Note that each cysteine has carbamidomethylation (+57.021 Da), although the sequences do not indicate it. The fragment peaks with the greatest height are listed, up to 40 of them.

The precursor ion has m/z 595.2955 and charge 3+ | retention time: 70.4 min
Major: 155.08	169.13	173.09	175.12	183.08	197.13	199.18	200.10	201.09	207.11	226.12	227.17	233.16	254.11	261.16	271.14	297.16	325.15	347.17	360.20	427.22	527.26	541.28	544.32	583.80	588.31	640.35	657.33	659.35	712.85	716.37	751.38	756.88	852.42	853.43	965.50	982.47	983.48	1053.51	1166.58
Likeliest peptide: EAAAQFLAEHGDALGQR - 0.99
PTMs: none; Calculated monoisotopic mass: 1782.8649 Da; Precursor mass error: -0.1 ppm; Share of listed intensity explained: 63%; Cleavages seen: 12 of 16; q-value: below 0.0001; Source protein: Esterase of the alpha-beta hydrolase superfamily, Patatin-like phospholipase domain protein (Rmet_4690, Q1LE74); Position in protein: 322-338; Precursor neutral mass: 1782.865 Da
Peak annotations:
175.12  y1
360.20  y3
544.32  y5
659.35  y6
716.37  y7
853.43  y8
427.22  y8^2
982.47  y9
1053.51  y10
527.26  y10^2
1166.58  y11
583.80  y11^2
657.33  y12^2
756.88  y14^2
201.09  b2
183.08  b2-18
254.11  b3-18
325.15  b4-18
173.09  a2
200.10  internal AQ
233.16  internal FL-28
261.16  internal FL
271.14  internal AAQ
347.17  internal AQF

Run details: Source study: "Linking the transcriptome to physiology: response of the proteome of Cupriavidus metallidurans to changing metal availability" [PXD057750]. The sample derives from Cupriavidus metallidurans CH34. Experimental condition: medium: Tris-buffered mineral salt medium with sodium gluconate. The peptides come from proteins digested with trypsin. Measured on Orbitrap Exploris 480 (HCD).